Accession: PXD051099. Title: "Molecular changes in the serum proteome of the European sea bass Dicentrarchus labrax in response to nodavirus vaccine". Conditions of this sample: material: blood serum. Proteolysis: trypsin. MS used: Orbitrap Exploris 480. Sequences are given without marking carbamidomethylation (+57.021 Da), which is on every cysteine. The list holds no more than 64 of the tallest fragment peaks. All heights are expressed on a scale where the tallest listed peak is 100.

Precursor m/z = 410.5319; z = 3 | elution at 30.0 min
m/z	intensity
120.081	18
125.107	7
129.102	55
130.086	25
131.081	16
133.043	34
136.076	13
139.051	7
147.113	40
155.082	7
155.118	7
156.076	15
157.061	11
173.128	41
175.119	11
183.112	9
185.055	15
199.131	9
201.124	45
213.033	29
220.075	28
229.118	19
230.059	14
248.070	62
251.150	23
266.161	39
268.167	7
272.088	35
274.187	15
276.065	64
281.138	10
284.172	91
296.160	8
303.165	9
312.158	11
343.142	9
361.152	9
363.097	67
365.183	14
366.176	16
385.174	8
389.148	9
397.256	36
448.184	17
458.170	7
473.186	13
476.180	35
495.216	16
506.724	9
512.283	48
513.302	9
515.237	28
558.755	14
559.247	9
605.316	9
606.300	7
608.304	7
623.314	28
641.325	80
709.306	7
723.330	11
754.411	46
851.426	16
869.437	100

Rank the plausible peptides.
1. LSCDIEDIHK: firm

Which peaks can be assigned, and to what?
m/z 129.102: y1-H2O
m/z 130.086: y1-NH3
m/z 133.043: C(cam) immonium
m/z 147.113: y1
m/z 173.128: a2
m/z 183.112: b2-H2O
m/z 199.131: y3++
m/z 201.124: b2
m/z 220.075: int SC-CO
m/z 229.118: int DI
m/z 230.059: int SC-H2O
m/z 248.070: int SC
m/z 251.150: int IH
m/z 266.161: y2-H2O
m/z 276.065: int CD
m/z 284.172: y2
m/z 312.158: y5-H2O++
m/z 343.142: b3-H2O
m/z 361.152: b3
m/z 363.097: int SCD
m/z 366.176: int DIH
m/z 389.148: int CDI
m/z 397.256: y3
m/z 448.184: a4
m/z 458.170: b4-H2O
m/z 473.186: int DIED
m/z 476.180: b4
m/z 506.724: y8-NH3++
m/z 512.283: y4
m/z 515.237: y8++
m/z 558.755: y9++
m/z 623.314: y5-H2O
m/z 641.325: y5
m/z 754.411: y6
m/z 851.426: y7-H2O
m/z 869.437: y7